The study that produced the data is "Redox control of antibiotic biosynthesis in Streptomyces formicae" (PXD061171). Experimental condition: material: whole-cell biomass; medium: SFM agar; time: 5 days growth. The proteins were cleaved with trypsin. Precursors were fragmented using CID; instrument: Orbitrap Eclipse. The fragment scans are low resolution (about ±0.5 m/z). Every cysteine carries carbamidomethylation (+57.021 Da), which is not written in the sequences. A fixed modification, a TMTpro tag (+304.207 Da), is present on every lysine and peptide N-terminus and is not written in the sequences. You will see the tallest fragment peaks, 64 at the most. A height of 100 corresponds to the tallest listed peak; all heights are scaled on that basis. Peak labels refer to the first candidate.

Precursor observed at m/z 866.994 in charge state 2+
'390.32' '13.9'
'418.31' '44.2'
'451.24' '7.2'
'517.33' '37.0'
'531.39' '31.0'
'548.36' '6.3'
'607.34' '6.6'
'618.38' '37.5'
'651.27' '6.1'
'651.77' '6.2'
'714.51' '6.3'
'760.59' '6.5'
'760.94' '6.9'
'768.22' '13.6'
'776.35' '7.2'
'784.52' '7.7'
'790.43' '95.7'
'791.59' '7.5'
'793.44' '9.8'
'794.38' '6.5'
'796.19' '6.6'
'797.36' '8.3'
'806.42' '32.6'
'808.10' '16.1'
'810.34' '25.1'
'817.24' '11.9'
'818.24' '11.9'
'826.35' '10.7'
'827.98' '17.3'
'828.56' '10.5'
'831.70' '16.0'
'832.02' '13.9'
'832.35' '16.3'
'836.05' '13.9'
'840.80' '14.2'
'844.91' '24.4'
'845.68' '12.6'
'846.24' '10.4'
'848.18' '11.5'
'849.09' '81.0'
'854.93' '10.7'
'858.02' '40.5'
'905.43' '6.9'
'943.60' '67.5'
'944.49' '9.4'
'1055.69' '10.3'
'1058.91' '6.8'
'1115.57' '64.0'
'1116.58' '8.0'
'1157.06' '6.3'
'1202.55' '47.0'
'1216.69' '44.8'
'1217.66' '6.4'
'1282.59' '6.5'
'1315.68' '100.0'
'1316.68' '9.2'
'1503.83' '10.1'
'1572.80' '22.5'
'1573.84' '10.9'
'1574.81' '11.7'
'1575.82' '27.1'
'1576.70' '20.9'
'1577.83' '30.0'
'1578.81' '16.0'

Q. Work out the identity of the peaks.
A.
- y13, 1315.68
- y8, 790.43
- b6, 943.60
- y11, 1115.57
- y12, 1202.55
- b9, 1216.69
- b1 or y4, 418.31
- precursor-H2O(2+), 858.02
- b3, 618.38
- y5, 517.33
- b2, 531.39
- a1, 390.32
- b5, 828.56
- b6 isotope, 944.49
- y13 isotope, 1316.68
- y11 isotope, 1116.58
- y8 isotope, 791.59
- y9, 905.43
- b9 isotope, 1217.66

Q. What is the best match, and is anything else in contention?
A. ILSPLDGTDVTAAR
Reliability: very high, 99%